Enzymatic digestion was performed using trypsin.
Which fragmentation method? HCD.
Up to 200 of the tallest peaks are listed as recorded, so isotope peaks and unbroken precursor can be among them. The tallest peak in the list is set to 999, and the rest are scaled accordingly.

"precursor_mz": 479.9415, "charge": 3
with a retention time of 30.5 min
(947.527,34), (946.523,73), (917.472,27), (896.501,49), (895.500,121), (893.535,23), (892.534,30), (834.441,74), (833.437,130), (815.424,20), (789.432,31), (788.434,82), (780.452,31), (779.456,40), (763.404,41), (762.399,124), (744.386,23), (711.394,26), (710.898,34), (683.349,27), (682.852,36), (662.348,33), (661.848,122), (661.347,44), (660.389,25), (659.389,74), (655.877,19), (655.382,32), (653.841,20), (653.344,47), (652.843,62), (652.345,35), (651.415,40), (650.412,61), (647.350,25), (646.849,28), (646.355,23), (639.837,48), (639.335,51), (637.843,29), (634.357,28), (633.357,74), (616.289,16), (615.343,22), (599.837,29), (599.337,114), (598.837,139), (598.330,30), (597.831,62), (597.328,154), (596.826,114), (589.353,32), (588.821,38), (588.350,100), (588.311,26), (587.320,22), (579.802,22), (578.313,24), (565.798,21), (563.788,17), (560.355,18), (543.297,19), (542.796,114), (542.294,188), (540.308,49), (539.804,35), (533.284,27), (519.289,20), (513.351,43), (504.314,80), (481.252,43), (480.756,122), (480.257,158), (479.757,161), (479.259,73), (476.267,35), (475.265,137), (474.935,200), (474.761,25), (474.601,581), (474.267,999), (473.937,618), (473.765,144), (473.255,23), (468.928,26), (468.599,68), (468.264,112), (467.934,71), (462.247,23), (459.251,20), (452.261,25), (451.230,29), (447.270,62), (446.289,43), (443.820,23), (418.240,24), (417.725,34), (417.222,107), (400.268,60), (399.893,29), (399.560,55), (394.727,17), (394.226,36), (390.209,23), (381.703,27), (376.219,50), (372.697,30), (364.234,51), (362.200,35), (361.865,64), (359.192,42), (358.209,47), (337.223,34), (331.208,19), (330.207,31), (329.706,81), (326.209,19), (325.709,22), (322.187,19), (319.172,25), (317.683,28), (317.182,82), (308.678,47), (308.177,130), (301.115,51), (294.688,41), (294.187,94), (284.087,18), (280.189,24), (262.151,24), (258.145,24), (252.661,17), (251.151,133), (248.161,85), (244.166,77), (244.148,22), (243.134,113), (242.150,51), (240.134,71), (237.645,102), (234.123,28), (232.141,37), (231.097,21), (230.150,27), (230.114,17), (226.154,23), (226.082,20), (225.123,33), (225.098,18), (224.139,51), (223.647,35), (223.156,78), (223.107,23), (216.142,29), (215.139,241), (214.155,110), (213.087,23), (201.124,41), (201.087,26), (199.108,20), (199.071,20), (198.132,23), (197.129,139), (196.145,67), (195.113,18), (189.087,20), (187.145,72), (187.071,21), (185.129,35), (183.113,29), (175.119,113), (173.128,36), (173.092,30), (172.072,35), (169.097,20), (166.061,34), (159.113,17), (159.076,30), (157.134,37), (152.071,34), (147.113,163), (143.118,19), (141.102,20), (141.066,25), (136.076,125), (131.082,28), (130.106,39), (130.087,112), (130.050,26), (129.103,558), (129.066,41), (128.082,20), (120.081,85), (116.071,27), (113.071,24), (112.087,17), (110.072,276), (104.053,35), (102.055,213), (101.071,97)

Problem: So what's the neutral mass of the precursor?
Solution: The expression (m/z − 1.00728) × 3 evaluates to 1436.803 Da.

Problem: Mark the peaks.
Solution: 147.113 y1 +K; 248.161 y2 +T; 376.219 y3 +Q; 504.314 y4 +K; 252.661 y4(2+); 633.357 y5 +E; 317.182 y5(2+); 762.399 y6 +E; 381.703 y6(2+); 833.437 y7 +A; 417.222 y7(2+); 946.523 y8 +L; 473.765 y8(2+); 542.294 y9(2+) +H; 361.865 y9(3+); 598.837 y10(2+) +L; 399.560 y10(3+); 655.382 y11(2+) +L; 242.150 b2 +QL; 646.355 b11(2+); 129.103 y1-H2O; 130.087 y1-NH3; 230.150 y2-H2O; 116.071 y2-NH3(2+); 358.209 y3-H2O; 359.192 y3-NH3; 244.148 y4-NH3(2+); 615.343 y5-H2O; 308.177 y5-H2O(2+); 744.386 y6-H2O; 372.697 y6-H2O(2+); 815.424 y7-H2O; 533.284 y9-H2O(2+); 224.139 b2-H2O; 225.123 b2-NH3; 337.223 b3-H2O; 237.645 b4-H2O(2+); 588.350 b5-NH3; 294.187 b5-H2O(2+); 659.389 b6-NH3; 329.706 b6-H2O(2+); 788.434 b7-NH3; 394.226 b7-H2O(2+); 917.472 b8-NH3; 587.320 b10-NH3(2+); 637.843 b11-NH3(2+); 101.071 a1; 214.155 a2; 473.937 prec-H2O(3+); 474.267 prec-NH3(3+); 157.134 int. LA-CO; 173.092 int. AE-CO; 185.129 int. LA; 201.087 int. AE; 223.156 int. LH-CO; 230.114 int. QT; 240.134 int. EK-H2O; 251.151 int. LH; 258.145 int. EK; 322.187 int. HLA; 364.234 int. LLH; 451.230 int. HLAE; 102.055 immonium E; 110.072 immonium H; 130.106 y1-H2O+i; 294.688 b5-H2O(2+)+i; 308.678 y5-H2O(2+)+i; 317.683 y5(2+)+i; 330.207 b6-H2O(2+)+i; 362.200 y9(3+)+i; 394.727 b7-H2O(2+)+i; 399.893 y10(3+)+i; 417.725 y7(2+)+i; 474.601 prec-NH3(3+)+i; 474.935 prec-NH3(3+)+2i; 475.265 prec-NH3(3+)+3i; 542.796 y9(2+)+i; 543.297 y9(2+)+2i; 589.353 b5-NH3+i; 599.337 y10(2+)+i; 599.837 y10(2+)+2i; 634.357 y5+i; 660.389 b6-NH3+i; 763.404 y6+i; 789.432 b7-NH3+i; 834.441 y7+i; 947.527 y8+i

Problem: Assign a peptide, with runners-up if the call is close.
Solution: QLLHLAEEKQTK
How sure: 99%